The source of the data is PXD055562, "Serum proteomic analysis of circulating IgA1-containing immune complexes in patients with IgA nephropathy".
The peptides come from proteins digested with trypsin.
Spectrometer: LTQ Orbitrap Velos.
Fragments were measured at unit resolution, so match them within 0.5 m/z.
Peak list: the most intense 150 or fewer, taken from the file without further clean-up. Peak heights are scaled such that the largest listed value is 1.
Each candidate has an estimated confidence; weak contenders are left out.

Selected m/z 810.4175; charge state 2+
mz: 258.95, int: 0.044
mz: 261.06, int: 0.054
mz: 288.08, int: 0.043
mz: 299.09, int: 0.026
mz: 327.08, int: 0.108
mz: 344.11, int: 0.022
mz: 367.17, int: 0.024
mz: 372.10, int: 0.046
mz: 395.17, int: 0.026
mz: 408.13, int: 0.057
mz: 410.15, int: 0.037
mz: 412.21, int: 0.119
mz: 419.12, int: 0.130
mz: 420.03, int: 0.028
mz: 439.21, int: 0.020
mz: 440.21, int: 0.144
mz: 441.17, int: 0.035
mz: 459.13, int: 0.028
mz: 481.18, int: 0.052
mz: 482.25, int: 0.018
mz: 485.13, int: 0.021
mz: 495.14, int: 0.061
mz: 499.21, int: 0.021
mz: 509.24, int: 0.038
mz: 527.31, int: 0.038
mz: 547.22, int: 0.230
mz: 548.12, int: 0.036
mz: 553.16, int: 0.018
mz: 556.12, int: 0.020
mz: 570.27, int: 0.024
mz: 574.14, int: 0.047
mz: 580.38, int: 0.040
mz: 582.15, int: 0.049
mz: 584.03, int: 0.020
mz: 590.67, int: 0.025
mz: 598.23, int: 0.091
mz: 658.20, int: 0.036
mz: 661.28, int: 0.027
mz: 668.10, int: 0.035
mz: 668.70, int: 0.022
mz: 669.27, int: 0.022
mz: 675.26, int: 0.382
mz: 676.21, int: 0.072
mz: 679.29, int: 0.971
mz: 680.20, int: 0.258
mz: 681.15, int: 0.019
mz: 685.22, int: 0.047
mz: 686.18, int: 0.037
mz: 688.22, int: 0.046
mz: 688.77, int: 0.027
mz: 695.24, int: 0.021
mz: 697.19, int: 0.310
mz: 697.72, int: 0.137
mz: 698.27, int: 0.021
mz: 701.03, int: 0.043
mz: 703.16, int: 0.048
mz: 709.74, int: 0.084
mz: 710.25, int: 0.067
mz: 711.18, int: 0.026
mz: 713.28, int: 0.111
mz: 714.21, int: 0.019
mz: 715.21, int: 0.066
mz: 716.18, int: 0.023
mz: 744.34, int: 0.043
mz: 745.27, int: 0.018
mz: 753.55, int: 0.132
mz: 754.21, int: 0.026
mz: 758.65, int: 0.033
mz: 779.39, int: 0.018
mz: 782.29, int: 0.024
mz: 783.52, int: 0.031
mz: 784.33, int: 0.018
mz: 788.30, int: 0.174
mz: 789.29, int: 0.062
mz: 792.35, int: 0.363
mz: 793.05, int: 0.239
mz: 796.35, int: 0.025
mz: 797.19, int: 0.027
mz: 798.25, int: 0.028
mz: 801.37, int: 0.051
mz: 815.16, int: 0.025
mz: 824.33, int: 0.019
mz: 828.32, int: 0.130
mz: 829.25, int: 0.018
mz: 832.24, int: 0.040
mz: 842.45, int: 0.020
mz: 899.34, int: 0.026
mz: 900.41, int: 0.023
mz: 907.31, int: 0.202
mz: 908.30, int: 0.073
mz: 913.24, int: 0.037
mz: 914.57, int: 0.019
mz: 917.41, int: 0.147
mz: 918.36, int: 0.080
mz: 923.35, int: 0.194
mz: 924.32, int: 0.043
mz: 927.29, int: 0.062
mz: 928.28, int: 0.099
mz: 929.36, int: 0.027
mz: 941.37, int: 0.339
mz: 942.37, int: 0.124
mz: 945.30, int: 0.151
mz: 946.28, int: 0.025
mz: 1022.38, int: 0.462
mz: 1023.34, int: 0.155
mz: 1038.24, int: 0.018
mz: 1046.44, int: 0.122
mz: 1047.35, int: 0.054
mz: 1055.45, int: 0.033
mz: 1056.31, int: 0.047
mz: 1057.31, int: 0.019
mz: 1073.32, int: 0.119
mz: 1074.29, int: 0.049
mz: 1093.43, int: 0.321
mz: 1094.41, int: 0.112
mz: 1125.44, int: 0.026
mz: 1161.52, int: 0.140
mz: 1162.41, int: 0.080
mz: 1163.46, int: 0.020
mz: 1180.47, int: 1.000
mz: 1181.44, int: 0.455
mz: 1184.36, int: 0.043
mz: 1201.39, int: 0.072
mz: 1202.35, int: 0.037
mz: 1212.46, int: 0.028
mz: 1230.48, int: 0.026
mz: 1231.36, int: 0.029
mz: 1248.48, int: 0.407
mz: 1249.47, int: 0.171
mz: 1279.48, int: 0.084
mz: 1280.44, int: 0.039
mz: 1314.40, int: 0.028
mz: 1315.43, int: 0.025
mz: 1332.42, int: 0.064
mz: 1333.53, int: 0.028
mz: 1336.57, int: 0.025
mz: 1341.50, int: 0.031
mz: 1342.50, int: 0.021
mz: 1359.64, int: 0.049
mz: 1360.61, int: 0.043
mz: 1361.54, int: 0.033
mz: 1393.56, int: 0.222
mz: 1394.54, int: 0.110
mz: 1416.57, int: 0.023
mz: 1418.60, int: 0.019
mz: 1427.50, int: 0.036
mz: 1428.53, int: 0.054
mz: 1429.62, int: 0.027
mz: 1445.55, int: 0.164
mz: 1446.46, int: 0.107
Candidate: LIGGVSADDLPSSFGGK
Certainty: confident
Chemical formula: C71H114N18O25
Precursor error: +0.1 ppm
Matched intensity: 55%
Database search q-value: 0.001
Observed mass: 1618.820 Da
Residues the ladder does not order: G16-K17
Assignments: 261.06 is y3, 408.13 is y4, 412.21 is a5, 440.21 is b5, 441.17 is b5 iso1, 495.14 is y5, 499.21 is a6, 509.24 is b6-H2O, 527.31 is b6, 547.22 is y11²⁺, 570.27 is a7, 582.15 is y6, 598.23 is b7, 661.28 is y7-H2O, 679.29 is y7, 680.20 is y7 iso1, 695.24 is b8-H2O, 697.19 is y15²⁺, 713.28 is b8, 714.21 is b8 iso1, 792.35 is y8, 828.32 is b9, 829.25 is b9 iso1, 907.31 is y9, 908.30 is y9 iso1, 923.35 is b10-H2O, 924.32 is b10-H2O iso1, 941.37 is b10, 942.37 is b10 iso1, 1022.38 is y10, 1023.34 is y10 iso1, 1093.43 is y11, 1094.41 is y11 iso1, 1125.44 is b12, 1180.47 is y12, 1181.44 is y12 iso1, 1212.46 is b13, 1279.48 is y13, 1280.44 is y13 iso1, 1336.57 is y14, 1341.50 is b14-H2O, 1342.50 is b14-H2O iso1, 1359.64 is b14, 1360.61 is b14 iso1, 1393.56 is y15, 1394.54 is y15 iso1, 1416.57 is b15